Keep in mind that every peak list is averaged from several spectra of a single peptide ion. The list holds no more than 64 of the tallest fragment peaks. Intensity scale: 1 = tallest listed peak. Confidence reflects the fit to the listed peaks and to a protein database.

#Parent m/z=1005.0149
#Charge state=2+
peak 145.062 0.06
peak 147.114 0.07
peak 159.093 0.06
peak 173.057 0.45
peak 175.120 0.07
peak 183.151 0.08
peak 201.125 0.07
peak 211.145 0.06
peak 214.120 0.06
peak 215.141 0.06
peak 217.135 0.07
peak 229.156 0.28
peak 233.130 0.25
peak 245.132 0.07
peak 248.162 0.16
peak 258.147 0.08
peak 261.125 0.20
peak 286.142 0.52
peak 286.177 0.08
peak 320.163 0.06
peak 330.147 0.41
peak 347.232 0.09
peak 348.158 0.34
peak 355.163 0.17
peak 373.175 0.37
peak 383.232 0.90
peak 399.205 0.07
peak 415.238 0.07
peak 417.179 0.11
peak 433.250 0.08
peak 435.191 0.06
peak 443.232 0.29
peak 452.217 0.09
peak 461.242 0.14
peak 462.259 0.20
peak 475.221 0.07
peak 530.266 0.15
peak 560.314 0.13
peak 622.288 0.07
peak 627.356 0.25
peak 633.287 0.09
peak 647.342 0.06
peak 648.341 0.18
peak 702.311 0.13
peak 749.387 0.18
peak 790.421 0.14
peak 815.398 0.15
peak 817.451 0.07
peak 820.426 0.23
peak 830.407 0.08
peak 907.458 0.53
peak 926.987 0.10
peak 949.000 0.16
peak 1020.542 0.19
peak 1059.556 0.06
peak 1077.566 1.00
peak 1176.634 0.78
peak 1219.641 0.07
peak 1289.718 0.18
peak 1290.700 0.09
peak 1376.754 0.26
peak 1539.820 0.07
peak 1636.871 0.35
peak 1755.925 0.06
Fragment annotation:
147.114 y1 +K
248.162 y2 +T
347.232 y3 +V
462.259 y4 +D
648.341 y5 +W
749.387 y6 +T
820.426 y7 +A
907.458 y8 +S
1020.542 y9 +L
1077.566 y10 +G
1176.634 y11 +V
1289.718 y12 +I
1376.754 y13 +S
1539.820 y14 +Y
1636.871 y15 +P
173.057 b1 +[+43.0058]-E
286.142 b2 +I
373.175 b3 +S
633.287 b5 +PY
1059.556 y10-H2O
355.163 b3-H2O
452.217 b4-H2O
702.311 b6-H2O
815.398 b7-H2O
145.062 a1
258.147 a2
201.125 IS internal
233.130 PY-CO internal
261.125 PY internal
330.147 SPY-H2O internal
348.158 SPY internal
435.191 SPYS internal
461.242 ISPY internal
560.314 PYSIV internal
159.093 Imm-W
1290.700 y12 iso1
Ranking: {"[+43.0058]-EISPYSIVGLSATWDVTK": "confident"}
Modifications: carbamylation on the N-terminus
Backbone bonds with an ion: 17 of 17

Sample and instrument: The biological source of the sample is Escherichia coli. Note that fragmentation was by HCD.